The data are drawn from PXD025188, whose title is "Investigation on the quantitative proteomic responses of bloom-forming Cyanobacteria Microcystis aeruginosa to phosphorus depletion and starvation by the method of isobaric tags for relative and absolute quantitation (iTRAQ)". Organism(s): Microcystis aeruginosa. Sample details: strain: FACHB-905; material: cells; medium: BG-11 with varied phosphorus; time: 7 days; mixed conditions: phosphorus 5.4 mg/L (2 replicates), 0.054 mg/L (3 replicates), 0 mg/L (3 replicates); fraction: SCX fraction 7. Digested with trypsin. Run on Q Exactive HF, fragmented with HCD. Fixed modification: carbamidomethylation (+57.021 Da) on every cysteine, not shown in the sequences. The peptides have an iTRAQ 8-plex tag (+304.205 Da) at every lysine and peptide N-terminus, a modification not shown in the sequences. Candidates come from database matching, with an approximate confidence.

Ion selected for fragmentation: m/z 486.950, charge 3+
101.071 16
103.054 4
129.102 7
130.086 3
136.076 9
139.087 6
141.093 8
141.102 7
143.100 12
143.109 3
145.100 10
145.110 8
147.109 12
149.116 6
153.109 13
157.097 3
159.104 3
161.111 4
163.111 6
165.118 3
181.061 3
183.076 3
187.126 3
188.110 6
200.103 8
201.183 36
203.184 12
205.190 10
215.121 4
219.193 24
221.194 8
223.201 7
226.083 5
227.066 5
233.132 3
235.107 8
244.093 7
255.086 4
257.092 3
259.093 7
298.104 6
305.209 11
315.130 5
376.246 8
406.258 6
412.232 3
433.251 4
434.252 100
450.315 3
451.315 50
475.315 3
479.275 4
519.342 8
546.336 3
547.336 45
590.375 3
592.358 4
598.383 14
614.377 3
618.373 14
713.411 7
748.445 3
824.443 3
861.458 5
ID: ELAQDFK, high
Mods: only the fixed ones
Formula: C52[13C]14H107N15[15N]2O19
Explained intensity: 49%
Bond coverage: 6 of 6
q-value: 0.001
Protein: Transposase (MAE_50670, B0JX02)
Location: 53-59
Precursor neutral mass: 1457.828 Da
Stretches of unproven order: none
Assignments: 101.071: Q immonium; 200.103: int. AQ; 244.093: int. QD; 305.209: cleaved tag; 315.130: int. AQD; 406.258: a_1; 412.232: y_4-H2O 2+; 434.252: b_1; 451.315: y_1; 519.342: a_2; 547.336: b_2; 590.375: a_3; 598.383: y_2; 618.373: b_3; 713.411: y_3; 824.443: y_4-NH3; 861.458: b_5